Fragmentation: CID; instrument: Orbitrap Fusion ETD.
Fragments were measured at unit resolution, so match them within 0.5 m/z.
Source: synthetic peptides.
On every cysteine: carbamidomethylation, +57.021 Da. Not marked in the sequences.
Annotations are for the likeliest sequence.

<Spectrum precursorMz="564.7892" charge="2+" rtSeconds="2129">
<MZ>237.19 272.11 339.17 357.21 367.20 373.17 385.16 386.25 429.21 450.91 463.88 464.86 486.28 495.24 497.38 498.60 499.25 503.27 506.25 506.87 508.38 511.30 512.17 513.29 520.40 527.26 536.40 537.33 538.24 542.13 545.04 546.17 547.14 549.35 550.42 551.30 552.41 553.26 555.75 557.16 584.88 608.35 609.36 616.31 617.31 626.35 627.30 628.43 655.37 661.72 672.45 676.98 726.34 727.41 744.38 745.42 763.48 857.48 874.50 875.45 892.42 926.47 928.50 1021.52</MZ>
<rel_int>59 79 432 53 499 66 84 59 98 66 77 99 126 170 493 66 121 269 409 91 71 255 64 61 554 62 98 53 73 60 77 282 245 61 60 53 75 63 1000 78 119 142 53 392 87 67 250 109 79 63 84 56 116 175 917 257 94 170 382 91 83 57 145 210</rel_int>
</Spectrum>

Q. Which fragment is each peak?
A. 237.19 -> y(2), 503.27 -> y(4), 616.31 -> y(5), 744.38 -> y(6), 857.48 -> y(7), 429.21 -> y(7)^2, 928.50 -> y(8), 464.86 -> y(8)^2, 272.11 -> b(3), 385.16 -> b(4), 513.29 -> b(5), 626.35 -> b(6), 763.48 -> b(7), 892.42 -> b(8), 520.40 -> b(9)^2, 726.34 -> y(6)-H2O, 727.41 -> y(6)-NH3, 367.20 -> b(4)-H2O, 495.24 -> b(5)-H2O, 608.35 -> b(6)-H2O, 874.50 -> b(8)-H2O, 1021.52 -> b(9)-H2O, 357.21 -> a(4), 555.75 -> p-H2O^2, 617.31 -> y(5) iso1

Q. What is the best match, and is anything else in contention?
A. EAAIQLHEFA - near certain

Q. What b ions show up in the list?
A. b3, b4, b5, b6, b7, b8 and b9.

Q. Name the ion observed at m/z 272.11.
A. Ion b(3) is the peak at m/z 272.11: the first 3 residues (EAA), charge 1+.